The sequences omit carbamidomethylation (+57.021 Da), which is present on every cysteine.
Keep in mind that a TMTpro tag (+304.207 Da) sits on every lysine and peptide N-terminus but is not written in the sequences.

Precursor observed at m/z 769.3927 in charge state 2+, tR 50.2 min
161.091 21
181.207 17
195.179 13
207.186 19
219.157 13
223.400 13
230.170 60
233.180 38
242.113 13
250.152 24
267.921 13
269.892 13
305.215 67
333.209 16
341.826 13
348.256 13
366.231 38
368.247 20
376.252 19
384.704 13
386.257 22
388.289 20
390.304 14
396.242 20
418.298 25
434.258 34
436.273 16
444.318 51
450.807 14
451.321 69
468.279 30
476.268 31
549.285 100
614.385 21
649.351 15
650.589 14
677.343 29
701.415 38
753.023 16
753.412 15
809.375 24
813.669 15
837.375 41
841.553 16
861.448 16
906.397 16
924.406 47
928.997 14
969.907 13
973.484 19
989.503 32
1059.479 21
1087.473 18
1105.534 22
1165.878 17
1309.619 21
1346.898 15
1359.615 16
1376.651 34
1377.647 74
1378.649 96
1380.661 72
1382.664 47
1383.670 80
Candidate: EDQCSYK (confidence 99%)
Molecular formula: C53[13C]14H106N12[15N]4O22S | Calculated monoisotopic mass: 1536.7739 Da | Precursor error: -2.0 ppm | Share of listed intensity explained: 32% | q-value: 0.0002 | From protein: Protein cereblon (CRBN, Q96SW2) | Residues the ladder does not order: none
Peak labels: 305.215: tag ion; 434.258: b1; 451.321: y1; 549.285: b2; 614.385: y2; 649.351: a3; 677.343: b3; 701.415: y3; 809.375: a4; 837.375: b4; 861.448: y4; 906.397: b5-18; 924.406: b5; 989.503: y5; 1059.479: a6; 1087.473: b6

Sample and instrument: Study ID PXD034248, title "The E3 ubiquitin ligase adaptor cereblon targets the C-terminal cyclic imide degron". Sample: Homo sapiens. The peptides result from digestion with trypsin. Acquired with HCD fragmentation.